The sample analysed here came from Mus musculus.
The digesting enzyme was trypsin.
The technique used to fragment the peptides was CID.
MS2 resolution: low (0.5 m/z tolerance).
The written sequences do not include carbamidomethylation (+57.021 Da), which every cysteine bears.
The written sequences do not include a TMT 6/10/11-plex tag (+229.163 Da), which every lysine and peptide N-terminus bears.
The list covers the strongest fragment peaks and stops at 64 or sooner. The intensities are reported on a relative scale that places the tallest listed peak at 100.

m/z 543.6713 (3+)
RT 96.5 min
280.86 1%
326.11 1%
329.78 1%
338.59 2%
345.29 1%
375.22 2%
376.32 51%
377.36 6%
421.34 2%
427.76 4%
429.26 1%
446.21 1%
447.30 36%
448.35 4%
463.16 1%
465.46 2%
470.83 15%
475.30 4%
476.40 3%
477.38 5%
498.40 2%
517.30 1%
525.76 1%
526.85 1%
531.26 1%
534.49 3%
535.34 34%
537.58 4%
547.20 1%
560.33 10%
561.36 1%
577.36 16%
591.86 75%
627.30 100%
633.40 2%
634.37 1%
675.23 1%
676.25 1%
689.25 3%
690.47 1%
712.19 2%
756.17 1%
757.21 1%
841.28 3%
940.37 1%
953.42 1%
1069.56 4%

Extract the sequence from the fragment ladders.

From precursor m/z 543.6713 and charge 3+, the neutral mass comes to 1627.992 Da.

y ions: C-terminus first, starting mass water plus a proton (19.018):
y1 376.32: +357.30 = K(+229.16)
y2 447.30: +70.98 = A
y3 560.33: +113.03 = L/I
y4 689.25: +128.92 = E
What remains between the final y ion and the whole peptide (MH+)? 939.75 = an unassigned stretch

b-ion series, N-terminus onward, starting at 1.007 (a proton):
b ion 712.19: +711.18 = an unassigned stretch
b ion 841.28: +129.09 = E
b ion 1069.56: +228.28 = a gap, perhaps D + L/I, or E + V, or M + P, or N + N
(MH+ - H2O) less the final b ion: 541.43 = an unassigned stretch

The complement of y 689.25 lies 99.48 from b 841.28: V

Sequence with mass gaps: <711.18>EVELAK. Each L may be isoleucine.

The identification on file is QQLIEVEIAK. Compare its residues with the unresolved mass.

[+229.1629]-QQLI weighs 711.448, for the gap of 711.18.
The whole peptide comes to 1627.991 Da, against 1627.992 measured.

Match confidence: 0.99
Matched peaks: 376.32 is y1; 377.36 is y1 13C; 447.30 is y2; 448.35 is y2 13C; 470.83 is b6²⁺; 535.34 is b7²⁺; 537.58 is precursor-H2O³⁺; 560.33 is y3; 561.36 is y3 13C; 591.86 is b8²⁺; 627.30 is b9²⁺; 689.25 is y4; 712.19 is b4; 841.28 is b5; 1069.56 is b7